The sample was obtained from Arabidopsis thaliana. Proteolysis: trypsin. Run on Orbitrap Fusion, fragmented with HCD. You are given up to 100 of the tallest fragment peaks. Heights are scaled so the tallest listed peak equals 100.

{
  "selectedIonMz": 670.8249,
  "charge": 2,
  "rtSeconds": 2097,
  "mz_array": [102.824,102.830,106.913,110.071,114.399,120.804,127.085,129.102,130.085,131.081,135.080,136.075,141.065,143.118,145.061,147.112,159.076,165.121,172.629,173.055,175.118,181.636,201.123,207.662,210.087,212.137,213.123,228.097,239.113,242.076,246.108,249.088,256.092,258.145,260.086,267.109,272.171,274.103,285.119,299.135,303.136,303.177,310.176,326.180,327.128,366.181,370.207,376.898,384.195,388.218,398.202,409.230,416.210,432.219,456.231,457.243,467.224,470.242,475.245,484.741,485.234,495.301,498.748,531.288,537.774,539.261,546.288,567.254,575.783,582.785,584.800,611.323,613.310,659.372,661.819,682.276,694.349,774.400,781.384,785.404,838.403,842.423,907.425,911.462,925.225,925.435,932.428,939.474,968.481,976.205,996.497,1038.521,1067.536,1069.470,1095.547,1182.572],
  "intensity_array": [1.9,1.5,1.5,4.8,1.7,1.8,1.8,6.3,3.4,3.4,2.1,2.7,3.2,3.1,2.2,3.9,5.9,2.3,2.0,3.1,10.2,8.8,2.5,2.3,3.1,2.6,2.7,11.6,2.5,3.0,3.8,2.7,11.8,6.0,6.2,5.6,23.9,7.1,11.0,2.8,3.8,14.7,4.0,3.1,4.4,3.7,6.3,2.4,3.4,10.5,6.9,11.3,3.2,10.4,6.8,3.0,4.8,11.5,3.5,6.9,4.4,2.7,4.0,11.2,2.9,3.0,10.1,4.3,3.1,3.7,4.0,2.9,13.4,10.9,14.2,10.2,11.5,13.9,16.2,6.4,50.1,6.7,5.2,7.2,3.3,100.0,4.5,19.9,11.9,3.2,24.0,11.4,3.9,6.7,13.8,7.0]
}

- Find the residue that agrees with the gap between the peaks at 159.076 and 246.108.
  The gap equals 87.032 and corresponds to serine (S), which has a residue mass of 87.032.

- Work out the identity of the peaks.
  y8 at 925.44 | y7 at 838.40 | y6 at 781.38 | y2 at 303.18 | parent-H2O^2+ at 661.82 | y10 at 1095.55 | b3-H2O at 228.10 | y5 at 694.35 | y9 at 1038.52 | y4 at 531.29 | b4-H2O at 285.12 | a5 at 388.22 | y3 at 432.22 | y1 at 175.12 | y11 at 1182.57 | b5-H2O at 398.20 | int SGL at 258.15 | b2 at 159.08 | y8-H2O at 907.43 | b6-H2O at 485.23 | b3 at 246.11 | y11-H2O^2+ at 582.79 | a2 at 131.08 | b2-H2O at 141.07 | b5 at 416.21 | immonium Y at 136.08 | int LS at 201.12 | int SG at 145.06

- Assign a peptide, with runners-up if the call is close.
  {"GTSGLSGSYVEQR": "99%"}

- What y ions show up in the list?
  y1, y2, y3, y4, y5, y6, y7, y8, y9, y10 and y11.

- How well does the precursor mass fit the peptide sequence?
  The calculated m/z comes out at 670.8257, for an error of -1.2 ppm.

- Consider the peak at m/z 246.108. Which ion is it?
  The peak at m/z 246.108 is assigned to b3, which represents the first 3 residues (GTS), charge 1+.

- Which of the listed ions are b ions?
  b2, b3 and b5.